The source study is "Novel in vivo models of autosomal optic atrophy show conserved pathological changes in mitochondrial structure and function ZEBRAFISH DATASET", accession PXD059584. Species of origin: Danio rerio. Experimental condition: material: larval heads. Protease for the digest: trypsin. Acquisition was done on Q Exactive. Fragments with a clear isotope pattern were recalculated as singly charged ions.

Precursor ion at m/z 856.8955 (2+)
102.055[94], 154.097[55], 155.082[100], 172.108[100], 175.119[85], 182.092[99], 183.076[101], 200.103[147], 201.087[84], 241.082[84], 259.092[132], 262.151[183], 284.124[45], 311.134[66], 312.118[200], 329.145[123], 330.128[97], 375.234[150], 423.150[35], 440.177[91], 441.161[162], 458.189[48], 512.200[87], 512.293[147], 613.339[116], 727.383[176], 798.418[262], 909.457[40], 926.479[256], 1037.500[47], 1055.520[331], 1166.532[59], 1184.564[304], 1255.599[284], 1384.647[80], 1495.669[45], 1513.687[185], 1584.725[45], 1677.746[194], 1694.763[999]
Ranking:
1. QAEEAEEQANTHLSR, probability 99%
Mods: none
Theoretical neutral mass: 1711.7762 Da
Error: +0.2 ppm
Neutral mass: 1711.776 Da
Peaks accounted for:
- 102.06: imm. E
- 172.11: a2
- 175.12: y1
- 182.09: b2-H2O
- 183.08: b2-NH3
- 200.10: b2
- 201.09: internal-AE
- 241.08: internal-EE-H2O
- 259.09: internal-EE
- 262.15: y2
- 311.13: b3-H2O
- 312.12: b3-NH3
- 329.15: b3
- 330.13: internal-AEE
- 375.23: y3
- 440.18: b4-H2O
- 441.16: b4-NH3
- 458.19: b4
- 512.20: b5-NH3
- 512.29: y4
- 613.34: y5
- 727.38: y6
- 798.42: y7
- 909.46: y8-NH3
- 926.48: y8
- 1055.52: y9
- 1184.56: y10
- 1255.60: y11
- 1384.65: y12
- 1495.67: y13-H2O
- 1513.69: y13
- 1584.73: y14